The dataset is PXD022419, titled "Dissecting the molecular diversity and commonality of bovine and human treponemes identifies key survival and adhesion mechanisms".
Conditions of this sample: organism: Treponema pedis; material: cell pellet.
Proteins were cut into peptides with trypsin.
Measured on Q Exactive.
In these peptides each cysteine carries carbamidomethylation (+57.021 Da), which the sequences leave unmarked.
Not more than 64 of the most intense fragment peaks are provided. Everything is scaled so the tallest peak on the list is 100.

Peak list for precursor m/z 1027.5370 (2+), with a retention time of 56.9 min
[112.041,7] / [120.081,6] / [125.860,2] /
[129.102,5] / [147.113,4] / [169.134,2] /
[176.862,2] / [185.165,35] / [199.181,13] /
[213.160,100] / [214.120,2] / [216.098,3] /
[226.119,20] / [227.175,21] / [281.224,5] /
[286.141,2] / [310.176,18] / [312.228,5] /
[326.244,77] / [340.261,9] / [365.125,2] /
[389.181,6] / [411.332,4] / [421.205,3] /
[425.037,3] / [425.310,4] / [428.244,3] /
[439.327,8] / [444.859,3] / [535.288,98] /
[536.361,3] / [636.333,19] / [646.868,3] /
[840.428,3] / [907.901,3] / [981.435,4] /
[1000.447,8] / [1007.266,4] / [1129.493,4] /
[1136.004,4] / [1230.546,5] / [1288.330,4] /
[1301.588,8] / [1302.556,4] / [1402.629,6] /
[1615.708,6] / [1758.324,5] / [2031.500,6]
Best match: VLLIVNTATECGFTPQYK (confident)
Molecular formula: C93H148N22O28S
Theoretical neutral mass: 2053.0554 Da
Precursor error: +2.0 ppm
Intensity explained: 86%
Backbone bonds with an ion: 13 of 17
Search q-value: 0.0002
From protein: Glutathione peroxidase (TPE_0857, S5ZYX8)
Measured neutral mass: 2053.059 Da
Stretches of unproven order: V1-L2, V5-N6, G12-F13, P15-Q16
Fragment annotation: 120.08 = imm(F), 129.10 = y1-H2O, 147.11 = y1, 185.17 = a2, 199.18 = internal LL-CO, 213.16 = b2, 214.12 = internal VN, 216.10 = internal NT, 226.12 = internal PQ, 227.18 = internal LL, 310.18 = y2, 326.24 = b3, 340.26 = internal LLI, 365.13 = internal CGF, 389.18 = internal PQY, 411.33 = a4, 421.21 = y3-NH3, 439.33 = b4, 535.29 = y4, 636.33 = y5, 840.43 = y7, 1000.45 = y8, 1129.49 = y9, 1230.55 = y10, 1301.59 = y11, 1402.63 = y12